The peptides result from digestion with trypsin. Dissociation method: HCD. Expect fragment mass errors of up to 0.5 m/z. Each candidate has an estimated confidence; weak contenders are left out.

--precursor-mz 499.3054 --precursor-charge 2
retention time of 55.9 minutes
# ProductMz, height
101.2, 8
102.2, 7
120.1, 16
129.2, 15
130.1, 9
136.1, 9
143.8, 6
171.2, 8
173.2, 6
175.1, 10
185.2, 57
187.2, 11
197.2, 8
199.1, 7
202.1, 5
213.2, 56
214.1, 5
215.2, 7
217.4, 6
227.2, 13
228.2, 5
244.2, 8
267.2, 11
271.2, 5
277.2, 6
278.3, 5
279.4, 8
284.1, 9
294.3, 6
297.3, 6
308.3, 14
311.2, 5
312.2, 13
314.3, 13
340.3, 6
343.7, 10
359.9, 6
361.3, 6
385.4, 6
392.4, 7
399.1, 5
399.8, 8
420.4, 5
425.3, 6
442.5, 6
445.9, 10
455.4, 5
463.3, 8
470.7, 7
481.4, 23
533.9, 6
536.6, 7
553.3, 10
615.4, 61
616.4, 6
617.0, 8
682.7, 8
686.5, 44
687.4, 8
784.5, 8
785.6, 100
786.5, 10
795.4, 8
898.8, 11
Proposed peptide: VLVAPELTR, 95%
Formula: C45H80N12O13 | Explained intensity: 50% | Backbone bonds with an ion: 5 of 8 | Source protein: Aspartate--tRNA(Asp) ligase (aspS1, Q9RUN7) | Species: Deinococcus radiodurans | Neutral mass: 996.596 Da | Residues whose order the peaks leave open: P5-T8
Matched peaks: 175.1: y1, 615.4: y5, 308.3: y5++, 686.5: y6, 785.6: y7, 898.8: y8, 213.2: b2, 312.2: b3, 294.3: b3-H2O, 185.2: a2, 284.1: a3, 616.4: y5 13C, 687.4: y6 13C, 786.5: y7 13C